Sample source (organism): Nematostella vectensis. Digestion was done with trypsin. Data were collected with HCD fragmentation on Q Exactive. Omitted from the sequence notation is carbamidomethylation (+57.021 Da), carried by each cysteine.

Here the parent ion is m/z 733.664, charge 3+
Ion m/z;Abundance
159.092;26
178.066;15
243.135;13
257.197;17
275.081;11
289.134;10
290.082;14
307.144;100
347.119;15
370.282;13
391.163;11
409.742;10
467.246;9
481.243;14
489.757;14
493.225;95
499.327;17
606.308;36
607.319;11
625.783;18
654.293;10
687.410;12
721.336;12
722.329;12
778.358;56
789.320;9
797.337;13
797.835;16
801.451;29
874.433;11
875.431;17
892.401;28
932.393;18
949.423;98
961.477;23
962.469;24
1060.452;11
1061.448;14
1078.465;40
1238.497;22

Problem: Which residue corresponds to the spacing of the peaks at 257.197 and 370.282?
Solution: Taking the difference yields 113.085, in agreement with leucine or isoleucine (L/I), residue mass 113.084.

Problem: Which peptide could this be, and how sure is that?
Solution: KKLESTNCCEGNGDIWCK
Assignment confidence: 0.99
Other contenders: n/a

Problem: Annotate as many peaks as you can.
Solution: 307.144 is y2, 949.423 is y8, 493.225 is y3, 778.358 is y6, 1078.465 is y9, 606.308 is y4, 801.451 is b7, 892.401 is y7, 159.092 is imm. W, 961.477 is b8, 1238.497 is y10, 625.783 is b10++, 932.393 is y8-NH3, 257.197 is b2, 499.327 is b4, 797.835 is b14++ isotope, 347.119 is internal WC, 481.243 is b8++, 1061.448 is y9-NH3, 290.082 is internal CE, 370.282 is b3, 797.337 is b14++, 243.135 is internal LE, 721.336 is y5, 687.410 is b6, 1060.452 is y9-H2O, 275.081 is internal NC, 654.293 is b11++, 289.134 is y2-H2O

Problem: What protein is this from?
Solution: Cysteine and glycine-rich protein (muscle Lim 1.2, I2G9D7), residues 43 to 60.

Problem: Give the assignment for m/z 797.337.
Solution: m/z 797.337 is b14++: the first 14 residues (KKLESTNCCEGNGD), charge 2+.

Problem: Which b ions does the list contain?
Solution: b2, b3, b4, b6, b7, b8, b10, b11 and b14.

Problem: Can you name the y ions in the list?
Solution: y2, y3, y4, y5, y6, y7, y8, y9 and y10.